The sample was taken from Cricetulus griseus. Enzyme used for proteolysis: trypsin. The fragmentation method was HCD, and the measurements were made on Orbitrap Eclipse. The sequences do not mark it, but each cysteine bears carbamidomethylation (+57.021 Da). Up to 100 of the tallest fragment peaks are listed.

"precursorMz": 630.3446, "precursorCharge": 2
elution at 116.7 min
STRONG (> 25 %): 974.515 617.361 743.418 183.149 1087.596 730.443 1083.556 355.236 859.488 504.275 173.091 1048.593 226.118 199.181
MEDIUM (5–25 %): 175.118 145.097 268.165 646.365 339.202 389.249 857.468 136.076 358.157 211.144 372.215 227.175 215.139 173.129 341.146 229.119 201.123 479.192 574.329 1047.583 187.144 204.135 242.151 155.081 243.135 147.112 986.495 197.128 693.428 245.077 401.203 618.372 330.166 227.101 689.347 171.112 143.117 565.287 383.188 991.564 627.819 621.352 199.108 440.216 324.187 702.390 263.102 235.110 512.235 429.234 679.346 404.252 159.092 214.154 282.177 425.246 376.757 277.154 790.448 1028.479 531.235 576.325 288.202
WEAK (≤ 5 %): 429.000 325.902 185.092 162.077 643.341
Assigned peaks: 974.52: y_8; 617.36: y_5; 1087.60: y_9; 730.44: y_6; 859.49: y_7; 504.28: y_4; 173.09: b_2; 175.12: y_1; 145.10: a_2; 268.17: b_3-H2O; 389.25: y_3; 358.16: LDE internal; 155.08: b_2-H2O; 401.20: b_4; 330.17: TLD internal; 383.19: b_4-H2O; 512.24: b_5-H2O; 288.20: y_2
Interpretation: ATLDELLDTLR (confidence 99%)
PTMs: none | Calculated mass: 1258.6769 Da | Precursor error: -1.8 ppm | Bonds covered: 9 of 10 | Residues whose order the peaks leave open: A1-T2
Probable second peptide in the scan: LIQIPQLPENPPNFLR (3+), giving 227.18: b_2; 355.24: b_3; 646.37: y_5; 693.43: b_6; 743.42: y_6; 986.50: y_8; 1083.56: y_9